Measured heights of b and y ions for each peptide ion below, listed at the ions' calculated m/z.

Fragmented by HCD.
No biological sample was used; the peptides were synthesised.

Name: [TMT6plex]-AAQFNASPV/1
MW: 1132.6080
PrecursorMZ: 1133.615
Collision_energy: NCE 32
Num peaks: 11
215.139 100 y2
301.207 280 b1
302.171 20 y3
372.244 370 b2
500.303 749 b3
647.371 460 b4
761.414 859 b5
762.378 40 y7
832.451 829 b6
919.484 999 b7
1016.536 50 b8

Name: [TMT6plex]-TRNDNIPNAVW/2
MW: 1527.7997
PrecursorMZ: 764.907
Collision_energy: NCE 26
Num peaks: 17
205.097 60 y1
304.166 40 y2
415.720 30 b5 2+
472.262 60 b6 2+
520.788 40 b7 2+
577.809 220 b8 2+
586.298 160 y5
613.328 769 b9 2+
662.862 999 b10 2+
699.382 20 y6
716.389 200 b4
813.425 40 y7
830.432 50 b5
943.516 260 b6
1154.612 40 b8
1225.649 110 b9
1324.717 60 b10

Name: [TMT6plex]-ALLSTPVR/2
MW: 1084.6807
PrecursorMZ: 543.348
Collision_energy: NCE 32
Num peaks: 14
175.119 999 y1
274.187 20 y2
301.207 380 b1
371.240 130 y3
414.291 320 b2
472.288 60 y4
527.375 270 b3
559.320 200 y5
614.407 300 b4
672.404 270 y6
715.455 769 b5
785.488 380 y7
812.508 40 b6
911.576 400 b7

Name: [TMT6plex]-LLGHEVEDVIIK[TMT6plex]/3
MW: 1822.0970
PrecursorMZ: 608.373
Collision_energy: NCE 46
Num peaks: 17
325.713 539 b4 2+
343.254 160 b1
376.276 350 y1
390.234 500 b5 2+
439.768 80 b6 2+
456.338 190 b2
489.360 360 y2
504.290 40 b7 2+
513.360 999 b3
561.803 90 b8 2+
602.444 170 y3
650.419 190 b4
701.512 50 y4
779.461 70 b5
816.539 30 y5
945.582 20 y6
1122.599 20 b8

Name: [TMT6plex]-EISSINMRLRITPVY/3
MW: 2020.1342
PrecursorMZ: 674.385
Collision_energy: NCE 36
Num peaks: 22
182.081 726 y1
281.150 136 y2
359.213 530 b1
378.202 439 y3
472.297 257 b2
479.250 106 y4
559.329 242 b3
574.834 136 y9 2+
580.818 227 b8 2+
631.856 30 y10 2+
637.360 76 b9 2+
646.361 999 b4
688.398 61 y11 2+
715.411 91 b10 2+
748.435 76 y6
759.445 242 b5
771.953 45 b11 2+
775.430 106 y13 2+
831.972 318 y14 2+
861.519 121 y7
871.003 45 b13 2+
873.488 182 b6

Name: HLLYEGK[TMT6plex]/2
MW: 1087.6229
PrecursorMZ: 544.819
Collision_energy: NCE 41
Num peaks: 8
251.150 999 b2
364.234 90 b3
376.276 340 y1
433.297 539 y2
562.340 400 y3
725.403 480 y4
838.487 529 y5
951.571 160 y6

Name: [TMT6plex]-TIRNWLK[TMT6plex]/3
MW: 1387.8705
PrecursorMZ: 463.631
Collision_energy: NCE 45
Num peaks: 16
300.705 230 b3 2+
331.218 519 b1
357.727 110 b4 2+
376.276 999 y1
444.302 290 b2
450.766 50 b5 2+
473.295 20 y5 2+
489.360 569 y2
507.308 20 b6 2+
529.837 30 y6 2+
600.403 50 b3
675.439 100 y3
714.446 30 b4
789.482 90 y4
900.525 20 b5
1013.609 10 b6

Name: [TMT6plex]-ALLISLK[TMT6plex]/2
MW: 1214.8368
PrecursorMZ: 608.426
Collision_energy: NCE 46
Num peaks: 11
301.207 929 b1
376.276 390 y1
414.291 999 b2
489.360 160 y2
527.375 769 b3
576.392 360 y3
640.460 210 b4
689.476 150 y4
727.492 130 b5
802.560 70 y5
915.644 30 y6

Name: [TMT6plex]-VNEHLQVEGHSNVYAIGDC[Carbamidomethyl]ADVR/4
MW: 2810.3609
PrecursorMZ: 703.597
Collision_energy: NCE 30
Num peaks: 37
175.119 139 y1
274.187 638 y2
329.239 28 b1
355.195 333 b4 2+
389.214 28 y3
411.737 166 b5 2+
458.244 166 b10 3+
460.251 55 y4
475.766 194 b6 2+
487.255 194 b11 3+
525.269 943 b12 3+
558.292 638 b13 3+
572.324 250 b3
589.822 55 b8 2+
612.646 166 b14 3+
618.333 166 b9 2+
620.282 278 y5
621.288 83 y17 3+
636.325 166 b15 3+
686.862 111 b10 2+
709.383 194 b4
730.378 111 b11 2+
731.369 28 b18 3+
735.309 194 y6
787.400 305 b12 2+
792.331 999 y7
822.467 83 b5
836.934 361 b13 2+
905.415 527 y8
918.466 166 b14 2+
950.526 55 b6
953.984 194 b15 2+
976.452 555 y9
1139.515 416 y10
1178.637 55 b8
1235.658 55 b9
1238.583 55 y11

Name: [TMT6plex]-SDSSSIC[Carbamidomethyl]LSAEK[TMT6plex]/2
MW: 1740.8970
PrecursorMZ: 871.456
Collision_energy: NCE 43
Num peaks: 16
317.202 250 b1
376.276 649 y1
432.229 999 b2
505.318 230 y2
519.261 280 b3
576.355 230 y3
606.293 420 b4
663.387 250 y4
693.325 719 b5
776.472 100 y5
806.409 260 b6
936.502 120 y6
966.440 250 b7
1049.586 40 y7
1079.524 60 b8
1166.556 60 b9

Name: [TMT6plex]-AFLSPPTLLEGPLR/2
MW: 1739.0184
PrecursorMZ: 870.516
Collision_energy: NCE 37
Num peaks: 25
175.119 270 y1
301.207 869 b1
385.256 60 y3
442.277 899 y4
448.276 999 b2
498.298 10 y9 2+
546.824 80 y10 2+
561.360 759 b3
571.320 60 y5
648.392 849 b4
684.404 50 y6
745.445 20 b5
797.488 40 y7
898.536 30 y8
943.545 70 b7
995.588 130 y9
1056.629 60 b8
1092.641 649 y10
1169.713 40 b9
1179.673 350 y11
1292.757 170 y12
1298.756 50 b10
1355.777 30 b11
1439.826 170 y13
1565.914 30 b13

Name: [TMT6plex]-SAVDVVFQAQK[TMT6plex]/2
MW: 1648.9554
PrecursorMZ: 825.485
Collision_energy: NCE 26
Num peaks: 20
317.202 180 b1
376.276 350 y1
388.239 260 b2
487.308 390 b3
504.334 270 y2
575.371 380 y3
602.335 999 b4
701.403 460 b5
703.430 290 y4
800.472 559 b6
850.498 559 y5
947.540 250 b7
949.567 340 y6
1048.635 529 y7
1075.599 210 b8
1146.636 150 b9
1163.662 290 y8
1262.731 110 y9
1274.694 110 b10
1333.768 90 y10

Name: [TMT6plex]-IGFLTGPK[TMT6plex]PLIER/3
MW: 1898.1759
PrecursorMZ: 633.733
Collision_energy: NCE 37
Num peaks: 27
175.119 999 y1
304.162 83 y2
343.254 375 b1
400.276 187 b2
417.246 42 y3
530.330 21 y4
541.350 270 y7 2+
547.344 500 b3
569.861 354 y8 2+
620.385 291 y9 2+
627.382 416 y5
636.908 937 b8 2+
660.428 375 b4
676.927 187 y10 2+
685.434 42 b9 2+
741.976 437 b10 2+
750.461 146 y11 2+
761.476 229 b5
778.972 874 y12 2+
798.518 208 b11 2+
818.497 166 b6
863.039 624 b12 2+
1081.693 146 y7
1138.715 229 y8
1239.762 187 y9
1352.846 62 y10
1556.936 42 y12